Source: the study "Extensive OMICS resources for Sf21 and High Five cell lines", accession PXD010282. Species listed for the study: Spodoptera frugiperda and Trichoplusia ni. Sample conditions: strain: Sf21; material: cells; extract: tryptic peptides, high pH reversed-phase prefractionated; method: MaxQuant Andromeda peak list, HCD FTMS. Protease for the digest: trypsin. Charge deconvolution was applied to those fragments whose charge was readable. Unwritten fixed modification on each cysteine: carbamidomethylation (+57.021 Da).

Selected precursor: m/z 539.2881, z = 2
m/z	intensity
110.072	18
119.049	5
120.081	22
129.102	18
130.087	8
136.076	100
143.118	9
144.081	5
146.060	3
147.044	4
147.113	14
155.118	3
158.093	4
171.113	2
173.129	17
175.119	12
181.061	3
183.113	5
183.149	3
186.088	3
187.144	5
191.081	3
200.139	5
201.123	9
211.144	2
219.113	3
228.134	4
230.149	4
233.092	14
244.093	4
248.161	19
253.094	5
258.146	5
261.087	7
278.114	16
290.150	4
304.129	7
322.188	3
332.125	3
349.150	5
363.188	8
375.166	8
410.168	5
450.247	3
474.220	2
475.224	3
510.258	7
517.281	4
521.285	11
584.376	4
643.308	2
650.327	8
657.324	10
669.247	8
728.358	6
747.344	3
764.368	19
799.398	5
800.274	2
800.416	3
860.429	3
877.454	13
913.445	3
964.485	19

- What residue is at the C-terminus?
  R, that is, arginine.

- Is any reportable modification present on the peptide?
  No reportable modification.

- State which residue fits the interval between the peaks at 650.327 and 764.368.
  The gap amounts to 114.041; the matching residue is asparagine (N) at residue mass 114.043.

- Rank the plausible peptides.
  #1 ISLNEAQFR (high, 99%)

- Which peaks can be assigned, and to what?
  immonium F (120.081); y1-NH3 (158.093); a2 (173.129); y1 (175.119); b2-H2O (183.113); b2 (201.123); y2 (322.188); y3 (450.247); y4 (521.285); y5 (650.327); y6-NH3 (747.344); y6 (764.368); y7-NH3 (860.429); y7 (877.454); y8 (964.485)

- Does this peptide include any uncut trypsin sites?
  Zero missed sites.